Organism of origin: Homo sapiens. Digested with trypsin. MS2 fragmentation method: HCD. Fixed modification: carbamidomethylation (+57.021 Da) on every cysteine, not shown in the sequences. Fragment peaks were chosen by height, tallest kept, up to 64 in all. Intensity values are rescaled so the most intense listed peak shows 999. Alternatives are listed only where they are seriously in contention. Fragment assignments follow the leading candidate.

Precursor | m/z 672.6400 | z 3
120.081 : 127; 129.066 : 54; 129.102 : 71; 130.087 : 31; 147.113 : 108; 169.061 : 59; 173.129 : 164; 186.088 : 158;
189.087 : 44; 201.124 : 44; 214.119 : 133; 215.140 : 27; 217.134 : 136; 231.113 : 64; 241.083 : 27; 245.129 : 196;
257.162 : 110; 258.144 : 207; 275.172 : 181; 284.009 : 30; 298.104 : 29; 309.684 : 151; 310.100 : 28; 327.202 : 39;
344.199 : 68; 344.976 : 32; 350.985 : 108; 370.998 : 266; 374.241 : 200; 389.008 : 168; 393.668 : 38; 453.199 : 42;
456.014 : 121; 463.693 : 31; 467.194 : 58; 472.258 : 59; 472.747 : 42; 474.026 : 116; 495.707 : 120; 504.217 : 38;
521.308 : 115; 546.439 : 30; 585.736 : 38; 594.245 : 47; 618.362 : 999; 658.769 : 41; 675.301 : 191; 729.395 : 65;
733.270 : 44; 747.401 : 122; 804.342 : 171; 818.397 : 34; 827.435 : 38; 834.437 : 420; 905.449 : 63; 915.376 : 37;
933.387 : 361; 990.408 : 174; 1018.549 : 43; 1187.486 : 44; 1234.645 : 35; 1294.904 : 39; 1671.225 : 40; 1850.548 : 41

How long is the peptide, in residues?
Residues: 17.

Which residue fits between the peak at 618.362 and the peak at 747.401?
The gap equals 129.039 and corresponds to glutamate (E), which has a residue mass of 129.043.

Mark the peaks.
147.11 is y1 +K, 275.17 is y2 +Q, 374.24 is y3 +V, 521.31 is y4 +F, 618.36 is y5 +P, 309.68 is y5 2+, 747.40 is y6 +E, 834.44 is y7 +S, 201.12 is b2 +SL, 129.10 is y1-H2O, 130.09 is y1-NH3, 257.16 is y2-H2O, 258.14 is y2-NH3, 729.40 is y6-H2O, 472.75 is y8-H2O 2+, 675.30 is b6-CH4SO, 804.34 is b7-CH4SO, 933.39 is b8-CH4SO, 990.41 is b9-CH4SO, 173.13 is a2, 186.09 is int. GQ, 217.13 is int. PF-CO, 245.13 is int. PF, 344.20 is int. PFV, 472.26 is int. PFVQ, 120.08 is imm. F

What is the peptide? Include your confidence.
- SLFM(ox)EDEEGQSEPFVQK (90%)

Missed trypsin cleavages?
None were missed.